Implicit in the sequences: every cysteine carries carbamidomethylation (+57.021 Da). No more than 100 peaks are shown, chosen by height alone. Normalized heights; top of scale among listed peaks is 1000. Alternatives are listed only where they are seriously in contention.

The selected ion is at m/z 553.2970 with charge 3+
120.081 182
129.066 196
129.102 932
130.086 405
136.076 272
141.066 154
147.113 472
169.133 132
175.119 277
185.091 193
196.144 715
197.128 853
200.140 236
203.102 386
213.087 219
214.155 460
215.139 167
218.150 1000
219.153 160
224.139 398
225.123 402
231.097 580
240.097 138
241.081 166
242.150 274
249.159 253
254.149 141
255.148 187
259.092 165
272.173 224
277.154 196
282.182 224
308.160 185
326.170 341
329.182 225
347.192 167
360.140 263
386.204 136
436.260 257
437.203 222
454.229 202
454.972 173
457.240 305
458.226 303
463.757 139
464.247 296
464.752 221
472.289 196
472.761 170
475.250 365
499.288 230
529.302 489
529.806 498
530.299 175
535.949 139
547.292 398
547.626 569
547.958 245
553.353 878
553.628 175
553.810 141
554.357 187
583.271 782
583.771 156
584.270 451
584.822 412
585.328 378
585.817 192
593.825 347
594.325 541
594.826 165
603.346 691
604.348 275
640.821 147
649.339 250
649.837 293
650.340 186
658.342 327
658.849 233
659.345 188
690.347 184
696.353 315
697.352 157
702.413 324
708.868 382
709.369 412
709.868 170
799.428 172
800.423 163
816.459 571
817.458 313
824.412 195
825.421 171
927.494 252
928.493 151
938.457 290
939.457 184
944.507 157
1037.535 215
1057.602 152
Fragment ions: 147.113 is y1 | 218.150 is y2 | 347.192 is y3 | 475.250 is y4 | 603.346 is y5 | 702.413 is y6 | 816.459 is y7 | 944.507 is y8 | 472.761 is y8(2+) | 1057.602 is y9 | 529.302 is y9(2+) | 593.825 is y10(2+) | 658.342 is y11(2+) | 708.868 is y12(2+) | 242.150 is b2 | 129.102 is y1-H2O | 130.086 is y1-NH3 | 200.140 is y2-H2O | 329.182 is y3-H2O | 457.240 is y4-H2O | 458.226 is y4-NH3 | 799.428 is y7-NH3 | 927.494 is y8-NH3 | 463.757 is y8-H2O(2+) | 464.247 is y8-NH3(2+) | 584.822 is y10-H2O(2+) | 649.339 is y11-H2O(2+) | 649.837 is y11-NH3(2+) | 224.139 is b2-H2O | 225.123 is b2-NH3 | 326.170 is b3-NH3 | 454.229 is b4-H2O | 583.271 is b5-H2O | 696.353 is b6-H2O | 824.412 is b7-H2O | 938.457 is b8-H2O | 1037.535 is b9-H2O | 214.155 is a2 | 547.292 is prec-H2O(3+) | 547.626 is prec-NH3(3+) | 197.128 is int(LT-H2O) | 203.102 is int(TE-CO) | 213.087 is int(TE-H2O) | 215.139 is int(LT) | 231.097 is int(TE) | 241.081 is int(EE-H2O) | 259.092 is int(EE) | 360.140 is int(TEE) | 386.204 is int(KQE) | 219.153 is y2 iso1 | 464.752 is y8-NH3(2+) iso1 | 529.806 is y9(2+) iso1 | 547.958 is prec-NH3(3+) iso1 | 584.270 is b5-H2O iso1 | 585.328 is y10-H2O(2+) iso1 | 604.348 is y5 iso1 | 650.340 is y11-NH3(2+) iso1 | 658.849 is y11(2+) iso1 | 659.345 is y11(2+) iso2 | 697.352 is b6-H2O iso1 | 709.369 is y12(2+) iso1 | 709.868 is y12(2+) iso2 | 817.458 is y7 iso1 | 825.421 is b7-H2O iso1 | 928.493 is y8-NH3 iso1 | 939.457 is b8-H2O iso1
Leading candidate: QLTEELQNVKQEAK [99%]
Molecular formula: C70H120N20O26; Precursor mass error: +0.5 ppm; Explained intensity: 73%; Species: Homo sapiens; Order not shown by the fragments: Q1-L2

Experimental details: organism=Homo sapiens. Protease: trypsin. Dissociation method: HCD.